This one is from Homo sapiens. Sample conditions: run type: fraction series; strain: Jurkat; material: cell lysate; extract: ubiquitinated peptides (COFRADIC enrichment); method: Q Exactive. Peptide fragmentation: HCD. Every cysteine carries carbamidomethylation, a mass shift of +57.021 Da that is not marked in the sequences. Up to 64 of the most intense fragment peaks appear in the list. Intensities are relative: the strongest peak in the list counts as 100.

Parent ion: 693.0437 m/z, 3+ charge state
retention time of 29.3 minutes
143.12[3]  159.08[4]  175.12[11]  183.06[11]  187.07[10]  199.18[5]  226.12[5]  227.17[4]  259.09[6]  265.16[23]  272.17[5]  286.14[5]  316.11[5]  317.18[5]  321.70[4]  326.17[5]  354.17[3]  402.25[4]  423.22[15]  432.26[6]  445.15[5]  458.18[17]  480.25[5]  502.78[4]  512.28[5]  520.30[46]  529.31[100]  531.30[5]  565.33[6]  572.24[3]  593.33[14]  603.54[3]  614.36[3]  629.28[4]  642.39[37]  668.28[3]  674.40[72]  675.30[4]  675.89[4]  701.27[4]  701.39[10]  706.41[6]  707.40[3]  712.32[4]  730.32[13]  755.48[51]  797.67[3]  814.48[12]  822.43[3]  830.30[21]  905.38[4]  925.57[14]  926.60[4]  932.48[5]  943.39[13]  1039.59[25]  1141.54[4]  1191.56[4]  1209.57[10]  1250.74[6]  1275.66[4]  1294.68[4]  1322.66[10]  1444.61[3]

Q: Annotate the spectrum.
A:
a2 159.08
y1 175.12
b2 187.07
internal-II-CO 199.18
internal-II 227.17
internal-EE 259.09
y5²⁺ 265.16
internal-LDG 286.14
b3 316.11
y6²⁺ 321.70
internal-PLD 326.17
internal-PPLD 423.22
y4 432.26
b4 445.15
internal-PPLDG 480.25
y5-NH3 512.28
y5 529.31
internal-PPLDGI 593.33
b6 629.28
y6 642.39
y13²⁺ 674.40
b7-H2O 712.32
b7 730.32
y7 755.48
y9 925.57
b12-H2O 1191.56
b12 1209.57
y12 1250.74
b13 1322.66

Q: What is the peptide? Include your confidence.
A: GEEELATPPLDGIILPGVTR
Confidence: 99%
Also possible: none in contention

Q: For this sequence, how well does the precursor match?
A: Error in ppm: -0.5 (calculated m/z 693.0440).

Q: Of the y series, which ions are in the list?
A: y1, y4, y5, y6, y7, y9, y12 and y13.

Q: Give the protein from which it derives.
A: Branched-chain-amino-acid aminotransferase, cytosolic (BCAT1, P54687), residues 272 to 291.